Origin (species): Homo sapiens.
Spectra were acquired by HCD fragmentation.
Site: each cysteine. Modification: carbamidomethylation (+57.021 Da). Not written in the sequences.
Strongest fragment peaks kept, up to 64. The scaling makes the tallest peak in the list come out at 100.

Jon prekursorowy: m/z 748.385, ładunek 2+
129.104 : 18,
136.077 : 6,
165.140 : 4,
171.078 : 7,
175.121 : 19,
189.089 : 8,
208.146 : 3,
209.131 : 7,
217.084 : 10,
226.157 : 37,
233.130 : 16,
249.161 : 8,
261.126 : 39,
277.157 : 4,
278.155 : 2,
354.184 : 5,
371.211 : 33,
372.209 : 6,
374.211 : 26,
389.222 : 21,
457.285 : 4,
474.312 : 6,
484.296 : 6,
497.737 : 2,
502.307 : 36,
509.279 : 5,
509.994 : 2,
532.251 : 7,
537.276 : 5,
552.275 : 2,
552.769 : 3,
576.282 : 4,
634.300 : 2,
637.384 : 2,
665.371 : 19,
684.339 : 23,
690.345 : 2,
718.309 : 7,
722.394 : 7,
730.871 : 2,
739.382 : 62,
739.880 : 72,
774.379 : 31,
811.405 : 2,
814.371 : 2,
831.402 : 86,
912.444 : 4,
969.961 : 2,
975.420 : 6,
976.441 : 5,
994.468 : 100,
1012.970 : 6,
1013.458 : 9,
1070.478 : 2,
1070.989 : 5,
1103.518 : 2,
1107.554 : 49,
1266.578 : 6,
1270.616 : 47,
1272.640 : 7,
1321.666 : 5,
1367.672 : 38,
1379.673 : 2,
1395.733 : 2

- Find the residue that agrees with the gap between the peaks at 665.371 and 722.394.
  The residue matching the gap of 57.023 is glycine (G), residue mass 57.021.

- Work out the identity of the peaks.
  136.077 is Imm-Y | 171.078 is TS-H2O internal | 175.121 is y1 | 189.089 is TS internal | 208.146 is b2-H2O | 209.131 is b2-NH3 | 226.157 is b2 | 233.130 is PY-CO internal | 249.161 is YI-CO internal | 261.126 is PY internal | 277.157 is YI internal | 371.211 is b3-H2O | 374.211 is PYI internal | 389.222 is b3 | 474.312 is a4 | 484.296 is b4-H2O | 497.737 is y9²⁺ | 502.307 is b4 | 537.276 is PYIY internal | 576.282 is y5 | 665.371 is b5 | 684.339 is y12²⁺ | 722.394 is b6 | 739.382 is p-H2O²⁺ | 739.880 is p-NH3²⁺ | 774.379 is y7 | 814.371 is y8-NH3 | 831.402 is y8 | 994.468 is y9 | 1107.554 is y10 | 1270.616 is y11 | 1321.666 is b12 | 1367.672 is y12

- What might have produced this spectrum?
  KPYIYGPTSQGER 99%

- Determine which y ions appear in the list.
  y1, y5, y7, y8, y9, y10, y11 and y12.